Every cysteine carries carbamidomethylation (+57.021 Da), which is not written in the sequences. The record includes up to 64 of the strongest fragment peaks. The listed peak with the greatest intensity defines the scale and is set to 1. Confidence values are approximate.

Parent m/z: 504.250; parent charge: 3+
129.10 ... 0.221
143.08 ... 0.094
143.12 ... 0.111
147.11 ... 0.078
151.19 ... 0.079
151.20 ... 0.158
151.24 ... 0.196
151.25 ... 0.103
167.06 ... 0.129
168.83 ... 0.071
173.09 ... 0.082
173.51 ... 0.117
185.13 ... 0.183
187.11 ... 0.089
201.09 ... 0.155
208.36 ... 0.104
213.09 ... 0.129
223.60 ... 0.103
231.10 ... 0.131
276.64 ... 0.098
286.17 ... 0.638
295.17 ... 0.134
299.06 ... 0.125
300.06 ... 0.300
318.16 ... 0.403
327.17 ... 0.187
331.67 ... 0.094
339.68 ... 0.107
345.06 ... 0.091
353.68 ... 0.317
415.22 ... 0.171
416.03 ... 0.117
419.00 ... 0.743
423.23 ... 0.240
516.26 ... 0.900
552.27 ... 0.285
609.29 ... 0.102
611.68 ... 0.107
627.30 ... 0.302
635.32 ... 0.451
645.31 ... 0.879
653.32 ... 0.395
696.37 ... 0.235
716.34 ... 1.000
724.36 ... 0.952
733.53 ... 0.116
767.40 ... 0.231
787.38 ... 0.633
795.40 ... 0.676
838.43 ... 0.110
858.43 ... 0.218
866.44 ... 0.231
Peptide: R(+10)QQETAAAETETR(+10) [confident, 99%]
Chemical formula: C46[13C]12H99N13[15N]8O25
Calculated mass: 1509.7286 Da
Order not fixed by the main ion series: R1-Q2
Peak assignments:
mz,ion
716.34,y6
724.36,b6
516.26,y4
645.31,y5
795.40,b7
286.17,y2
787.38,y7
635.32,b5-H2O
318.16,b5-H2O^2+
653.32,b5
353.68,b6-H2O^2+
627.30,y5-H2O
552.27,b4
423.23,b3
696.37,a6
767.40,a7
866.44,b8
327.17,b5^2+
185.13,y1
415.22,y3
201.09,int(AE)
295.17,b2
231.10,int(ET)
213.09,int(ET-H2O)
838.43,a8
276.64,b4^2+
143.08,int(AA)
173.09,int(TA)

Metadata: The sample was taken from Homo sapiens. The peptides were measured on Orbitrap Fusion.